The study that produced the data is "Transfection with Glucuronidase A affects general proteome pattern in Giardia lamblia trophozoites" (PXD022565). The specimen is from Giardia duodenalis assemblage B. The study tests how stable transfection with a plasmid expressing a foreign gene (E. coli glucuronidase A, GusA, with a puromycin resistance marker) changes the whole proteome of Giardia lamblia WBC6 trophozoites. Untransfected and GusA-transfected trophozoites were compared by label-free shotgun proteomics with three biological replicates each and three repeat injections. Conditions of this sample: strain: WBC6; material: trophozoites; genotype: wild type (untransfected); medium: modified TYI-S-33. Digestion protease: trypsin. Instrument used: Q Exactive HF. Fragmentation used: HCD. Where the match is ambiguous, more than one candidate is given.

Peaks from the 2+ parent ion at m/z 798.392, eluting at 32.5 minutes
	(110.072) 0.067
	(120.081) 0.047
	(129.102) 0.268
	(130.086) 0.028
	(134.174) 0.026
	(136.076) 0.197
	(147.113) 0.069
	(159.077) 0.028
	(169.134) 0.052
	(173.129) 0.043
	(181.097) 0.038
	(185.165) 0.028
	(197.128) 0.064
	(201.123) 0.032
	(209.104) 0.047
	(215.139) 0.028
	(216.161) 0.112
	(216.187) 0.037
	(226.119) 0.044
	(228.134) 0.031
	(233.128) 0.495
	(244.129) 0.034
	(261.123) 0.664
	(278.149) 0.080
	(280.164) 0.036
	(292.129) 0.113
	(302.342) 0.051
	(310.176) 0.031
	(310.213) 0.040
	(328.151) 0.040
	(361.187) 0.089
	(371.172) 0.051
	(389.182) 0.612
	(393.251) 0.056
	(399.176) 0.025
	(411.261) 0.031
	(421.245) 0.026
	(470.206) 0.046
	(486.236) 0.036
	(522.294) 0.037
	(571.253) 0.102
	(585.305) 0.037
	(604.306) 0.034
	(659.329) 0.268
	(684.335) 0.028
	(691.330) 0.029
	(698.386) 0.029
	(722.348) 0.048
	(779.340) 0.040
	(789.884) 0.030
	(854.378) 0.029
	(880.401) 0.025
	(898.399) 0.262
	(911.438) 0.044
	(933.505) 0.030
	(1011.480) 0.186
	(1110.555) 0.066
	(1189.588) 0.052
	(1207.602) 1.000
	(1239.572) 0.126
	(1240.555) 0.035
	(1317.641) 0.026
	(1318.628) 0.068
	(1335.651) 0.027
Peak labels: 129.102 y1-H2O+, 130.086 y1-NH3+, 136.076 immonium Y, 147.113 y1+, 169.134 internal PV-CO, 197.128 internal PV, 215.139 internal LT, 226.119 internal QP, 233.128 a2+, 261.123 b2+, 292.129 internal YQ, 310.176 y2+, 310.213 internal PVL, 328.151 internal TPE, 361.187 a3+, 371.172 b3-H2O+, 389.182 b3+, 399.176 y6++, 411.261 internal PVLT, 470.206 y3+, 486.236 b4+, 571.253 y4+, 585.305 b5+, 604.306 y10++, 659.329 y11-H2O++, 698.386 b6+, 779.340 y6-H2O+, 789.884 precursor-NH3++, 898.399 y7+, 1011.480 y8+, 1110.555 y9+, 1189.588 y10-H2O+, 1207.602 y10+, 1317.641 y11-H2O+, 1318.628 y11-NH3+, 1335.651 y11+
Best match: PYQPVLTPETC[+57.0215]YK
Reliability: 0.99
PTMs: carbamidomethylation on C11 | Theoretical neutral mass: 1594.7701 Da | Share of listed intensity explained: 81% | Backbone bonds with an ion: 10 of 12 | Stretches of unproven order: P1-Y2, P8-E9